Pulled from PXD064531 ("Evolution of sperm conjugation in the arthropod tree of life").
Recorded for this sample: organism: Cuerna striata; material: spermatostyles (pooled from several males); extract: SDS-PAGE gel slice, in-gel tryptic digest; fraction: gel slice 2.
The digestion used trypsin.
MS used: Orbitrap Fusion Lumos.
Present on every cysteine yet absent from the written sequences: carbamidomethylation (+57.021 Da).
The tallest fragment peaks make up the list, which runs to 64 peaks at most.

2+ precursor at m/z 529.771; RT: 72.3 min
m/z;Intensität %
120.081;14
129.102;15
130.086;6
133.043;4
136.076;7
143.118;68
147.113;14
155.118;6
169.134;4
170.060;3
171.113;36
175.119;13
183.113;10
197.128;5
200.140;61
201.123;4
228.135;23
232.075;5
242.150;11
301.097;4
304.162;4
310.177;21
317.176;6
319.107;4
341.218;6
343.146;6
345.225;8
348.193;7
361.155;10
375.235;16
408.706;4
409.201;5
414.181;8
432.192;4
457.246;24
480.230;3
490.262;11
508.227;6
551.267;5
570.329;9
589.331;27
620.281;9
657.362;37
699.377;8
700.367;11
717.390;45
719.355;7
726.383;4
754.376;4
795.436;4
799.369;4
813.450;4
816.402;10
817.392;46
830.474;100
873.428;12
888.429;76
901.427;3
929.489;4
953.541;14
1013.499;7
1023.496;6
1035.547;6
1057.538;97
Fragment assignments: 147.11 is y1 | 310.18 is y2 | 457.25 is y3 | 570.33 is y4 | 657.36 is y5 | 817.39 is y6 | 409.20 is y6^2+ | 888.43 is y7 | 171.11 is b2 | 242.15 is b3 | 129.10 is y1-18 | 130.09 is y1-17 | 143.12 is a2 | 301.10 is int. ACS-18 | 319.11 is int. ACS | 343.15 is int. CSL-18 | 348.19 is int. SLF | 361.16 is int. CSL | 432.19 is int. LACS | 508.23 is int. CSLF | 120.08 is F immonium | 133.04 is C(cam) immonium | 136.08 is Y immonium
Call: GLACSLFYK
Confidence: confident
Calculated monoisotopic mass: 1057.5267 Da; Cleavages seen: 7 of 8; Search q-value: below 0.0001; Order not fixed by the main ion series: G1-L2
Another precursor seems to contribute: NILQVDLSR/2 at m/z 529.30, with 175.12 is y1 | 228.14 is b2 | 341.22 is b3 | 375.24 is y3 | 490.26 is y4 | 589.33 is y5 | 717.39 is y6 | 830.47 is y7